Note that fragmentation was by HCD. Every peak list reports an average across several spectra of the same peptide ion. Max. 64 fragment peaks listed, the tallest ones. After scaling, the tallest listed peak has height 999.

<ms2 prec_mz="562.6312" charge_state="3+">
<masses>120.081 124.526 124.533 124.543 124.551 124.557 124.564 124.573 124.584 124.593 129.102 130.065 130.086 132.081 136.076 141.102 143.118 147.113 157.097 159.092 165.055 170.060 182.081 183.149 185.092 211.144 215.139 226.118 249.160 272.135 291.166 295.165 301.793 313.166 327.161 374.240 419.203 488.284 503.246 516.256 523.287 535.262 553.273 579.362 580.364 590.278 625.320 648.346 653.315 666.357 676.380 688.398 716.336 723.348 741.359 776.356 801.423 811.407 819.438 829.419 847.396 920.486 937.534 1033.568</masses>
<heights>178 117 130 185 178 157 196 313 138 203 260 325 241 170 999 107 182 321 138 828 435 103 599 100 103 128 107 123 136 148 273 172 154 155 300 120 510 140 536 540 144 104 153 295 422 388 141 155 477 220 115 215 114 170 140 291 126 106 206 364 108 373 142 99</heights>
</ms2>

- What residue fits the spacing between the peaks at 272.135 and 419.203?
  Observed 147.068, residue mass 147.068, matched to phenylalanine (F).

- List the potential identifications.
  1. RDFPHLTMSINGGIK, probability 99%

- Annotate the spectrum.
  m/z 516.256: b4
m/z 419.203: b3
m/z 653.315: b5
m/z 920.486: y9
m/z 147.113: y1
m/z 327.161: b5²⁺
m/z 129.102: y1-H2O
m/z 130.086: y1-NH3
m/z 688.398: y7
m/z 819.438: y8
m/z 120.081: imm F
m/z 272.135: b2
m/z 625.320: a5
m/z 488.284: y5
m/z 801.423: y8-H2O
m/z 374.240: y4
m/z 1033.568: y10

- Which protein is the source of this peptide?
  tRNA-dihydrouridine(20/20a) synthase (dusA, P32695), residues 216 to 230.